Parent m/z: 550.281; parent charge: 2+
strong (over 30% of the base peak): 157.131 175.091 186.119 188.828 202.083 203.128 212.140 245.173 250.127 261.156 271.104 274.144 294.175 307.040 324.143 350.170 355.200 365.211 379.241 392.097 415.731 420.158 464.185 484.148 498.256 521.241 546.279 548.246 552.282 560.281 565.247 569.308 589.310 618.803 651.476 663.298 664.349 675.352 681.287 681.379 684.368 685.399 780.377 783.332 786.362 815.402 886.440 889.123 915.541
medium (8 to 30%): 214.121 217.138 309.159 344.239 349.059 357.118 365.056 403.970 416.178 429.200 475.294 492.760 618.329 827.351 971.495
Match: NVAMGYVAFK [90%]
Molecular formula: C51H78N12O13S
Calculated monoisotopic mass: 1098.5532 Da
Matched intensity: 15%
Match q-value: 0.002
From protein: Aminomethyltransferase (Amt, Q5XI85)
Protein's organism: Rattus norvegicus
Residues whose order the peaks leave open: N1-V2, G5-V7, F9-K10
What each peak is:
* 186.12 = a2
* 214.12 = b2
* 294.18 = y2
* 365.21 = y3
* 684.37 = y6
* 815.40 = y7
* 886.44 = y8

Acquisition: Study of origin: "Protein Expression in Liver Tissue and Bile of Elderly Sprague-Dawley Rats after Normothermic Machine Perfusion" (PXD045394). Species sampled: Rattus norvegicus. Cleaved with trypsin. Instrument: impact II.